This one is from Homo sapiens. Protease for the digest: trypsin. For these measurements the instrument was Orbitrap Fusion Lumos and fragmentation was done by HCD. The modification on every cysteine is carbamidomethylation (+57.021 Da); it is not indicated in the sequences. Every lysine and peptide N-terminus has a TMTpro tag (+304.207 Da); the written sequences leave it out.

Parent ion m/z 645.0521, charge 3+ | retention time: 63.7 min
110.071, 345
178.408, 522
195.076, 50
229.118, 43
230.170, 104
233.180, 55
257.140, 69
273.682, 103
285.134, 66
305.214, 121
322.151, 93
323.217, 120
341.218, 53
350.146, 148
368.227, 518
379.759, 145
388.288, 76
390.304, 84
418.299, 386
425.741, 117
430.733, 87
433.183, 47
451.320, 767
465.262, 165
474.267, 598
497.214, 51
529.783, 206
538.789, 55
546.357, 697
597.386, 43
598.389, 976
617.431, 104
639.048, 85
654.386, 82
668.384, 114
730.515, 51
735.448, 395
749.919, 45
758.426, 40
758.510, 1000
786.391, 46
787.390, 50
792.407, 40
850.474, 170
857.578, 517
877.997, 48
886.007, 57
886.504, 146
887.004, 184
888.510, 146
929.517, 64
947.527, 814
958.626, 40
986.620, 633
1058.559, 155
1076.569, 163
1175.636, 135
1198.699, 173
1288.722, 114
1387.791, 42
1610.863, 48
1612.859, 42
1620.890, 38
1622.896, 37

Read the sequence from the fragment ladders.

The 3+ precursor ion, m/z 645.0521, has neutral mass 1932.134 Da.

The y series is read from the C-terminus and starts from water plus a proton (19.018):
y1 451.320: +432.302 = K(+304.21)
y2 598.389: +147.069 = F
y3 735.448: +137.059 = H
y4 850.474: +115.026 = D
y5 947.527: +97.053 = P
y6 1076.569: +129.042 = E
y7 1175.636: +99.067 = V
y8 1288.722: +113.086 = L/I
y9 1387.791: +99.069 = V
From the last y ion to the whole peptide (MH+): 545.35 = a gap consistent with L/I + Q, after taking off the terminal +304.21

b series, read from the N-terminus, beginning at a proton (1.007):
b1 418.299: +417.292 = L/I with the terminal +304.21
b2 546.357: +128.058 = Q
b4 758.510: +212.153 = a gap consistent with L/I + V
b5 857.578: +99.068 = V
b6 986.620: +129.042 = E
b8 1198.699: +212.079 = a gap consistent with D + P
(MH+ - H2O) less the final b ion: 716.43 = an unassigned stretch

Assigned peptide IQVLVEPDHFK, theoretical mass 1932.133 Da. Telling L from I takes more than these masses.

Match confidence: 0.99
Labelled peaks:
- 110.071: immonium H
- 229.118: internal VE
- 257.140: internal HF-CO
- 285.134: internal HF
- 305.214: tag ion
- 341.218: internal QVL
- 350.146: internal PDH
- 368.227: y(3)^2+
- 390.304: a(1)
- 418.299: b(1)
- 425.741: y(4)^2+
- 451.320: y(1)
- 465.262: y(5)-H2O^2+
- 474.267: y(5)^2+
- 497.214: internal PDHF
- 529.783: y(6)-H2O^2+
- 538.789: y(6)^2+
- 546.357: b(2)
- 598.389: y(2)
- 617.431: a(3)
- 639.048: prec-H2O^3+
- 668.384: b(9)^2+
- 730.515: a(4)
- 735.448: y(3)
- 749.919: y(10)-NH3^2+
- 758.426: y(10)^2+
- 758.510: b(4)
- 850.474: y(4)
- 857.578: b(5)
- 929.517: y(5)-H2O
- 947.527: y(5)
- 958.626: a(6)
- 986.620: b(6)
- 1058.559: y(6)-H2O
- 1076.569: y(6)
- 1175.636: y(7)
- 1198.699: b(8)
- 1288.722: y(8)
- 1387.791: y(9)